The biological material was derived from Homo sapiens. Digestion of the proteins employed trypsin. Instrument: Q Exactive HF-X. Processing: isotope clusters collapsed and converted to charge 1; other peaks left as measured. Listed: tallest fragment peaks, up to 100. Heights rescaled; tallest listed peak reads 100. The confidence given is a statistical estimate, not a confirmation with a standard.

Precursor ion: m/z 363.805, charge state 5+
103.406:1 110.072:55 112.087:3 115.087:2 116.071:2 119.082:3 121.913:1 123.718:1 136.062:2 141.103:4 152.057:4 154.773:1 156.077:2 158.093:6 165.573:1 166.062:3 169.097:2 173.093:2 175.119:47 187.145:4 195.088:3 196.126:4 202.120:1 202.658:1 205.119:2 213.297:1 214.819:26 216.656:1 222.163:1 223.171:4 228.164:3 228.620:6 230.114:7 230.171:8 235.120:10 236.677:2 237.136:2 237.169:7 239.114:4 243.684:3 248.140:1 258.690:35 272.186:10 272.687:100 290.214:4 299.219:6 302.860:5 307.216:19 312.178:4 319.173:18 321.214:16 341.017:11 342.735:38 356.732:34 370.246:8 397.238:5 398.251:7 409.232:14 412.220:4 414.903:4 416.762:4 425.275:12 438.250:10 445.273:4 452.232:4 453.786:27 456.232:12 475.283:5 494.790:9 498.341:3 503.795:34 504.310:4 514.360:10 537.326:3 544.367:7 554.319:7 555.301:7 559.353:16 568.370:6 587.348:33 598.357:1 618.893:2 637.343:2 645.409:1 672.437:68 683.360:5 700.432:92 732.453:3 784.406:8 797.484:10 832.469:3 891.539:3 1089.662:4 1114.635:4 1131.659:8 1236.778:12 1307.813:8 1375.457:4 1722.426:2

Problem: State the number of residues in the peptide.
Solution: Residues: 15.

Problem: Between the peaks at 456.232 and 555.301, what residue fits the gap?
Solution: The difference is 99.069, which corresponds to valine (V), residue mass 99.068.

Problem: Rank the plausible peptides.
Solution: (tmt)-RGGSLPPHTQVHGSR, probability 0.99

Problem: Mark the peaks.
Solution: [(110.07, "immonium H"), (112.09, "immonium R-NH3"), (158.09, "y1-NH3"), (175.12, "y1"), (228.62, "y4++"), (230.17, "cleaved tag"), (319.17, "y3"), (452.23, "y8-H2O++"), (456.23, "y4"), (555.30, "y5"), (559.35, "a4"), (587.35, "b4"), (672.44, "a5"), (683.36, "y6"), (700.43, "b5"), (784.41, "y7"), (797.48, "b6"), (1114.64, "b9-H2O")]